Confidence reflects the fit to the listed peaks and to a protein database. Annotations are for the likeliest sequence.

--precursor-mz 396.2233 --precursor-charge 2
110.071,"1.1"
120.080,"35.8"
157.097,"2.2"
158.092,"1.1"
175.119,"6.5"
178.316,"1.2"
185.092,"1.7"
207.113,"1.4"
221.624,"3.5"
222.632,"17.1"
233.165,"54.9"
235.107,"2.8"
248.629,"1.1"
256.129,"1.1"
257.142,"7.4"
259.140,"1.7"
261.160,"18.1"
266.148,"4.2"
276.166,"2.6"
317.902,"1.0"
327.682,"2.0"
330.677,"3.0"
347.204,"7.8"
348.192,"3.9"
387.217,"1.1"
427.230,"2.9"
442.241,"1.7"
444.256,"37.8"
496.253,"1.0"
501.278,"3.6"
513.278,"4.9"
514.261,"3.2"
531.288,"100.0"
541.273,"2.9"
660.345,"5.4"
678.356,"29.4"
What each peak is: 175.119 y1 +R, 276.166 y2 +T, 347.204 y3 +A, 444.256 y4 +P, 222.632 y4^2, 531.288 y5 +S, 266.148 y5^2, 678.356 y6 +F, 261.160 b2 +LF, 348.192 b3 +S, 158.092 y1-NH3, 259.140 y2-NH3, 513.278 y5-H2O, 514.261 y5-NH3, 257.142 y5-H2O^2, 660.345 y6-H2O, 330.677 y6-H2O^2, 427.230 b4-H2O, 233.165 a2, 387.217 p-H2O^2, 157.097 int. SP-CO, 185.092 int. SP, 207.113 int. FS-CO, 235.107 int. FS, 256.129 int. SPA, 120.080 immonium F
Plausible peptides: {"LFSPATR": "99%"}
Monoisotopic mass: 790.4337 Da | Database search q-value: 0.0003 | Measured neutral mass: 790.432 Da | Order not fixed by the main ion series: none

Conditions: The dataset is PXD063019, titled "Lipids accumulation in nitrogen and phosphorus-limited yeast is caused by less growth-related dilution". Organisms in this study: Yarrowia lipolytica and Rhodotorula toruloides. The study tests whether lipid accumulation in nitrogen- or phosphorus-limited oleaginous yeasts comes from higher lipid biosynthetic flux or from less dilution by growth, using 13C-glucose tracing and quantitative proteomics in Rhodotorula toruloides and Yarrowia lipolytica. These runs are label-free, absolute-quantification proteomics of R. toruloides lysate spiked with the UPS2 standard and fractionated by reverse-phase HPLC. Experimental condition: strain: IFO0880; material: cells; method: label-free data-dependent acquisition, Orbitrap Fusion Lumos. Peptides were generated by digestion with trypsin. Acquired with HCD fragmentation.